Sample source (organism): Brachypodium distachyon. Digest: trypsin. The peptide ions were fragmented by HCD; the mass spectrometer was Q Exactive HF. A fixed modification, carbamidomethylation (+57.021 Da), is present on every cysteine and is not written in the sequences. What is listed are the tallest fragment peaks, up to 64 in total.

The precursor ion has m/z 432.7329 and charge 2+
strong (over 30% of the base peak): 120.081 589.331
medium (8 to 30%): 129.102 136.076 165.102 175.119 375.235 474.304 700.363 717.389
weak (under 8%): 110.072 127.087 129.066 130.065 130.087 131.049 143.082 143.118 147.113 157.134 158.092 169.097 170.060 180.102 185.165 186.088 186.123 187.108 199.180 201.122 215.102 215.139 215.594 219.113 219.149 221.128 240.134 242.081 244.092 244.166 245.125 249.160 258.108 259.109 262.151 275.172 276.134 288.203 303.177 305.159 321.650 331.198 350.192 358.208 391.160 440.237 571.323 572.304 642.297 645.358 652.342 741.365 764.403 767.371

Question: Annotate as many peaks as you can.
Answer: 175.12 [y1 +R] | 262.15 [y2 +S] | 375.24 [y3 +L] | 474.30 [y4 +V] | 589.33 [y5 +D] | 717.39 [y6 +Q] | 276.13 [b2 +FQ] | 391.16 [b3 +D] | 158.09 [y1-NH3] | 245.13 [y2-NH3] | 358.21 [y3-NH3] | 571.32 [y5-H2O] | 572.30 [y5-NH3] | 700.36 [y6-NH3] | 350.19 [y6-H2O^2] | 259.11 [b2-NH3] | 187.11 [DV-CO internal] | 201.12 [LS internal] | 215.10 [DV internal] | 244.09 [QD internal] | 120.08 [imm(F)]

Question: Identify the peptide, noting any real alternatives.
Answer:
  FQDVLSR: 0.99

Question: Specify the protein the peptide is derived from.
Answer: AB hydrolase-1 domain-containing protein (LOC100826721, I1J2I2), residues 316 to 322.

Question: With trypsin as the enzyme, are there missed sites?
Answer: Missed sites: 0.